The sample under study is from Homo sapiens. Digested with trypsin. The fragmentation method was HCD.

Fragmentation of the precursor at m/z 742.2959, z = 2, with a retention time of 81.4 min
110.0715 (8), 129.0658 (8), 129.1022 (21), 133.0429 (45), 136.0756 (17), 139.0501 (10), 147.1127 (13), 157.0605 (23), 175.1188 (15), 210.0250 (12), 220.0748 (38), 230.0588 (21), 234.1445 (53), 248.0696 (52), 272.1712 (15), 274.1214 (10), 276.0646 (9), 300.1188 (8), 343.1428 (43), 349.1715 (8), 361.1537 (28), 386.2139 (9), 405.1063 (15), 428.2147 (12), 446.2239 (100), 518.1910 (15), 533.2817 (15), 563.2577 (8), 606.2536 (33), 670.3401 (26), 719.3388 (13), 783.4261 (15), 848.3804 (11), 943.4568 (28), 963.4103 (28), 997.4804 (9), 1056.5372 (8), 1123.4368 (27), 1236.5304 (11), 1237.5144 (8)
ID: C(+57.02)SLC(+57.02)DELC(+57.02)PDSK, high, 99%
Modified residues: carbamidomethylation on C1, carbamidomethylation on C4 and carbamidomethylation on C8 | Elemental formula: C57H94N16O24S3 | Mass error: -1.1 ppm | Explained intensity: 72% | Backbone bonds with an ion: 10 of 11 | Taxon: Homo sapiens | Measured neutral mass: 1482.577 Da
Explained peaks:
129.1022 y1-H2O
133.0429 a1
147.1127 y1
220.0748 a2
230.0588 b2-H2O
234.1445 y2
248.0696 b2
274.1214 int LC(+57.02)
276.0646 int C(+57.02)D
300.1188 int PDS
343.1428 b3-H2O
349.1715 y3
361.1537 b3
405.1063 int C(+57.02)DE
428.2147 y4-H2O
446.2239 y4
518.1910 int LC(+57.02)DE
606.2536 y5
719.3388 y6
848.3804 y7
963.4103 y8
1123.4368 y9
1236.5304 y10